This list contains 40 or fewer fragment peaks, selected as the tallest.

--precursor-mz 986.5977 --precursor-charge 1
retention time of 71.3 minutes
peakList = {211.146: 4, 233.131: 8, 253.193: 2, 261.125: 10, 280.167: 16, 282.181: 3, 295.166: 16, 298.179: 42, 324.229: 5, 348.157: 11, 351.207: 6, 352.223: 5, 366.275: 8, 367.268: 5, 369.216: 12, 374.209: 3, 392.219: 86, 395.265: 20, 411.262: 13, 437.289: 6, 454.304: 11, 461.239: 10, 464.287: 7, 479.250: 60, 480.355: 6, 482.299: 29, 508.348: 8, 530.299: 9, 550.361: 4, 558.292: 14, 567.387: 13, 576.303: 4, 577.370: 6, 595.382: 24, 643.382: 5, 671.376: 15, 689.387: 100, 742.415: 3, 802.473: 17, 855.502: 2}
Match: ALLPLSPYL 99%
Modified residues: none; Monoisotopic mass: 985.5848 Da; Bond coverage: 7 of 8
Labelled peaks: LP internal at 211.146, PY-CO internal at 233.131, PY internal at 261.125, PLS-H2O internal at 280.167, y2 at 295.166, PLS internal at 298.179, LLP internal at 324.229, SPY internal at 348.157, a4 at 367.268, y3-H2O at 374.209, y3 at 392.219, b4 at 395.265, LPLS internal at 411.262, y4-H2O at 461.239, y4 at 479.250, a5 at 480.355, b5 at 508.348, PLSPY internal at 558.292, a6 at 567.387, b6-H2O at 577.370, b6 at 595.382, y6-H2O at 671.376, y6 at 689.387, y7 at 802.473, b8 at 855.502

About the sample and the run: The sample was prepared from Homo sapiens. Sample details: material: pancreatic islets; clinical group: non-diabetic donor; treatment: none (untreated); extract: HLA class I-bound peptides (W6/32 immunoprecipitation). A protease was not used on the sample before the peptides were measured. The instrument in this experiment was timsTOF SCP.